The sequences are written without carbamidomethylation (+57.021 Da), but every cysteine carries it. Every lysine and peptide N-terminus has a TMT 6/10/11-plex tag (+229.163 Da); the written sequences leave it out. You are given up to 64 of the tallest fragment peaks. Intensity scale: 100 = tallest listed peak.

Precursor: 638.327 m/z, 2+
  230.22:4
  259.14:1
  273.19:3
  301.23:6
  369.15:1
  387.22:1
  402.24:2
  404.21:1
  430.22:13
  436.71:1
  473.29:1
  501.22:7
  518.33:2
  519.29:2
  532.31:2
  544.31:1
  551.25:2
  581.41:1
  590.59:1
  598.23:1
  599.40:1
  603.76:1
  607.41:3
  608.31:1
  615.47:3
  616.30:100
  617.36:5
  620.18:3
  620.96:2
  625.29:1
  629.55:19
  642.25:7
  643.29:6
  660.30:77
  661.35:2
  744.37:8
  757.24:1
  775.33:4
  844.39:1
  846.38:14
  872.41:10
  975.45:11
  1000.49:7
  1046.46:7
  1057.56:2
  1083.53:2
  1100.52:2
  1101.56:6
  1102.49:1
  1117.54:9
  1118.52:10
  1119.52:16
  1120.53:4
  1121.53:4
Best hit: AEADQQQTR
Assignment confidence: secure
Elemental formula: C48[13C]4H87N16[15N]O20
Monoisotopic mass: 1274.6418 Da
Assignments: a1 at 273.19, b1 at 301.23, a2 at 402.24, y3 at 404.21, b2 at 430.22, b3 at 501.22, y4 at 532.31, b4 at 616.30, b4 isotope at 617.36, p-H2O 2+ at 629.55, y5-H2O at 642.25, y5 at 660.30, y5 isotope at 661.35, b5 at 744.37, y6 at 775.33, y7 at 846.38, b6 at 872.41, y8 at 975.45, b7 at 1000.49, b8 at 1101.56, b8 isotope at 1102.49

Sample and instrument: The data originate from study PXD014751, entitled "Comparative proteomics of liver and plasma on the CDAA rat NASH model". Derived from Rattus norvegicus. Conditions of this sample: strain: Han Wistar (RjHan:WI); time: 12 weeks on diet; diet: CDAA and CSAA animals mixed in one TMT plex. The enzyme used for digestion was trypsin. Measured on Orbitrap Fusion Lumos (CID). The fragment scans are low resolution (about ±0.5 m/z).